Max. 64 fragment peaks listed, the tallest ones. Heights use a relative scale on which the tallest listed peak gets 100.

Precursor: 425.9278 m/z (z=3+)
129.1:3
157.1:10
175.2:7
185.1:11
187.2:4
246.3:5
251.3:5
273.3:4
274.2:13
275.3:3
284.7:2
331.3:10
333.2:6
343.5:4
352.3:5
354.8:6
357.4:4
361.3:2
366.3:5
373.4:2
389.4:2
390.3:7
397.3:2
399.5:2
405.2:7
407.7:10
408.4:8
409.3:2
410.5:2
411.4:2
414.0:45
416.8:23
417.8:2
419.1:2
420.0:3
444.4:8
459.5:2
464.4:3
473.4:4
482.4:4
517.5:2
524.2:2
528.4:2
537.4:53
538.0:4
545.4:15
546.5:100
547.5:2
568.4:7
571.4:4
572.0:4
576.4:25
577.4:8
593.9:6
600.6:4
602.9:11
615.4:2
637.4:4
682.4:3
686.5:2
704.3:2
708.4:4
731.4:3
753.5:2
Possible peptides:
1) ALKPGTYTIALK [0.99]
Monoisotopic mass: 1274.7598 Da
Error: +1.4 ppm
Interpreted peaks:
129.1:3 "n/a"
157.1:10 "b3 2+ or a2"
175.2:7 "n/a"
185.1:11 "b2"
187.2:4 "n/a"
246.3:5 "n/a"
251.3:5 "n/a"
273.3:4 "n/a"
274.2:13 "n/a"
275.3:3 "n/a"
284.7:2 "b6 2+"
331.3:10 "y3"
333.2:6 "n/a"
343.5:4 "n/a"
352.3:5 "n/a"
354.8:6 "y6 2+"
357.4:4 "n/a"
361.3:2 "n/a"
366.3:5 "b7 2+"
373.4:2 "n/a"
389.4:2 "n/a"
390.3:7 "n/a"
397.3:2 "n/a"
399.5:2 "n/a"
405.2:7 "n/a"
407.7:10 "b8-H2O 2+"
408.4:8 "n/a"
409.3:2 "n/a"
410.5:2 "n/a"
411.4:2 "n/a"
414.0:45 "n/a"
416.8:23 "b8 2+"
417.8:2 "n/a"
419.1:2 "n/a"
420.0:3 "n/a"
444.4:8 "y4"
459.5:2 "n/a"
464.4:3 "n/a"
473.4:4 "n/a"
482.4:4 "y9 2+"
517.5:2 "n/a"
524.2:2 "n/a"
528.4:2 "n/a"
537.4:53 "y10-H2O 2+"
538.0:4 "n/a"
545.4:15 "y5"
546.5:100 "y10 2+"
547.5:2 "n/a"
568.4:7 "b6"
571.4:4 "n/a"
572.0:4 "n/a"
576.4:25 "n/a"
577.4:8 "n/a"
593.9:6 "n/a"
600.6:4 "n/a"
602.9:11 "y11 2+"
615.4:2 "n/a"
637.4:4 "n/a"
682.4:3 "n/a"
686.5:2 "n/a"
704.3:2 "n/a"
708.4:4 "y6"
731.4:3 "b7"
753.5:2 "n/a"

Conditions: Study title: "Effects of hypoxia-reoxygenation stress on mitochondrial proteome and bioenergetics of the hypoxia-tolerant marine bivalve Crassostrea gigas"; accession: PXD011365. Taxon: Magallana gigas. The sample: material: gill mitochondria. Proteins were digested with trypsin. Fragment ions were generated by CID. The fragment scans are low resolution (about ±0.5 m/z).